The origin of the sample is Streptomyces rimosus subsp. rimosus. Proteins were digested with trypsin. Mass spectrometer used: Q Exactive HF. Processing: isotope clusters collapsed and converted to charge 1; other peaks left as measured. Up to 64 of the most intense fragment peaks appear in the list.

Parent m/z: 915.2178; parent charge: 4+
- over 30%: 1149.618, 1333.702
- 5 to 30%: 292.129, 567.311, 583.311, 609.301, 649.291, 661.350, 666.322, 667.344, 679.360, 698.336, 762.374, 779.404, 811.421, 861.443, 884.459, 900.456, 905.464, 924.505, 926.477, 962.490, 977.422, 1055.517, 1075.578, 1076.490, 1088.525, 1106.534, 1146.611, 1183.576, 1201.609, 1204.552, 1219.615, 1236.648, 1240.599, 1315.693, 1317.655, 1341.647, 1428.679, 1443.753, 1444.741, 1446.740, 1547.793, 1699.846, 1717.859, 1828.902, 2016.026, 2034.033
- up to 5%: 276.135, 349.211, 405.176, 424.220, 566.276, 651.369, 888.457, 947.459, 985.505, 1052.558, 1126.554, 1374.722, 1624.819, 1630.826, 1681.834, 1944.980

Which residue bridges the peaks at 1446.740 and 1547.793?
The gap equals 101.053 and corresponds to threonine (T), which has a residue mass of 101.048.

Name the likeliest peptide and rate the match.
MSLPHIPEGGSIINTTSVQAYQPSPQLLDYATTK
Match confidence: 0.99

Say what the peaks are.
int(YQ) 292.13
y3 349.21
b5 566.28
int(PQLLD) 567.31
y5 583.31
a6 651.37
b6-H2O 661.35
b6 679.36
y6 698.34
y7 811.42
b8 905.46
y8 924.51
y9 1052.56
b11-H2O 1088.53
b11 1106.53
y10 1149.62
b12-H2O 1201.61
b12 1219.62
y11 1236.65
y12-H2O 1315.69
y12 1333.70
y13-H2O 1443.75
y13-NH3 1444.74
b14 1446.74
b15 1547.79
y14 1624.82
b16-H2O 1630.83
b17-H2O 1717.86
b19-H2O 1944.98
b20-H2O 2016.03
b20 2034.03

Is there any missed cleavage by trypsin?
None present.

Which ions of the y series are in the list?
y3, y5, y6, y7, y8, y9, y10, y11, y12 and y14.

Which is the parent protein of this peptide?
Oxidoreductase YghA (yghA, A0ABY3ZC41), residues 173 to 206.

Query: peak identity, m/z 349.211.
What appears at m/z 349.211 is y3, namely the last 3 residues (TTK), charge 1+.